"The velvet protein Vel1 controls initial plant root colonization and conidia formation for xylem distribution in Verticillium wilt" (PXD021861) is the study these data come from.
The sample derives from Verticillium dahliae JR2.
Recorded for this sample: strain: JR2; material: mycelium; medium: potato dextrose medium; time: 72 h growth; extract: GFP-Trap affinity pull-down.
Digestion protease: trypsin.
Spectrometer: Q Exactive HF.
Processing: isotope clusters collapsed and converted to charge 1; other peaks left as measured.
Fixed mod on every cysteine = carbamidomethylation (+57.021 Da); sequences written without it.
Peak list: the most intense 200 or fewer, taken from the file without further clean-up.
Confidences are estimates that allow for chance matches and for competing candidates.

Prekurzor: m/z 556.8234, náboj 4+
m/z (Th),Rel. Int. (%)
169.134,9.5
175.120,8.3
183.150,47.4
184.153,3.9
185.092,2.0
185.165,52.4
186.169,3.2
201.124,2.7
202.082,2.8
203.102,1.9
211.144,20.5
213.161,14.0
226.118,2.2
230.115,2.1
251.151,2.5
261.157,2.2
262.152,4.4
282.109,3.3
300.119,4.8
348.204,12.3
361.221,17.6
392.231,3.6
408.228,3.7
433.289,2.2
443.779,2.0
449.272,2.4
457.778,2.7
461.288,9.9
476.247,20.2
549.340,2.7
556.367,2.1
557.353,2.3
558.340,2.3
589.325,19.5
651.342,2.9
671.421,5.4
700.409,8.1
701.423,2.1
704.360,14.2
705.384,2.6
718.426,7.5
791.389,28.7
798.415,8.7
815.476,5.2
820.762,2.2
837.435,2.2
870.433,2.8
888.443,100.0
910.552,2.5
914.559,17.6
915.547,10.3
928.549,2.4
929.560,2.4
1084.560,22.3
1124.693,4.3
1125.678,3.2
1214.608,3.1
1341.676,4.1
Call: IVPLPLHLKEPVPSDIDVSR
Est. probability: 99%
Modifications: none
Theoretical neutral mass: 2223.2627 Da
Mass error: +0.8 ppm
Intensity explained: 78%
Bonds covered: 11 of 19
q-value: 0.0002
Neutral mass: 2223.264 Da
Order taken from the database: I1-V2, P3-L8, K9-E10, P11-V12
Identified fragments: 175.120 is y1; 262.152 is y2; 361.221 is y3; 476.247 is y4; 589.325 is y5; 704.360 is y6; 791.389 is y7; 888.443 is y8; 1084.560 is y10; 1341.676 is y12; 213.161 is b2; 230.115 is y4-NH3 2+; 870.433 is y8-H2O; 433.289 is b8-H2O 2+; 185.165 is a2; 183.150 is int. PL-CO; 185.092 is int. PS; 211.144 is int. PL; 251.151 is int. LH; 282.109 is int. PSD-H2O; 300.119 is int. PSD; 348.204 is int. PLH; 461.288 is int. LPLH; 558.340 is int. PLPLH; 671.421 is int. PLPLHL; 718.426 is int. PLHLKE; 184.153 is int. PL-CO M+1; 186.169 is a2 M+1